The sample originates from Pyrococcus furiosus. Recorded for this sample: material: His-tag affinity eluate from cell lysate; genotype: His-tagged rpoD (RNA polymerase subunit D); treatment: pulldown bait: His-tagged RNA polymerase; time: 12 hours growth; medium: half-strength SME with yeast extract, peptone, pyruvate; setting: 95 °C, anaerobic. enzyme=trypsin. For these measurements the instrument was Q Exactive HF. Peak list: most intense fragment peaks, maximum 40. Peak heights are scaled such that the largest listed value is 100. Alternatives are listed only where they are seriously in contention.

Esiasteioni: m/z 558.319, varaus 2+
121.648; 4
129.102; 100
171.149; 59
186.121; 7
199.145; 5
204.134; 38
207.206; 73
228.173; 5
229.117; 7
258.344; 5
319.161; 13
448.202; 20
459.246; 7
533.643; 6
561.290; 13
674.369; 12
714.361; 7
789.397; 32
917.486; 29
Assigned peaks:
  129.102 y1-H2O
  171.149 a2
  186.121 y2-H2O
  199.145 b2
  204.134 y2
  229.117 internal DI
  319.161 y3
  448.202 y4
  459.246 y8++
  561.290 y5
  674.369 y6
  789.397 y7
  917.486 y8
Assignment: VVKDILEDGK, very strong, 99%
Modified residues: none
Molecular formula: C49H86N12O17
Intensity explained: 77%
Protein match: Thermosome subunit (PFDSM3638_09940, A0A5C0XS07)
Measured neutral mass: 1114.623 Da
Residues the ladder does not order: G9-K10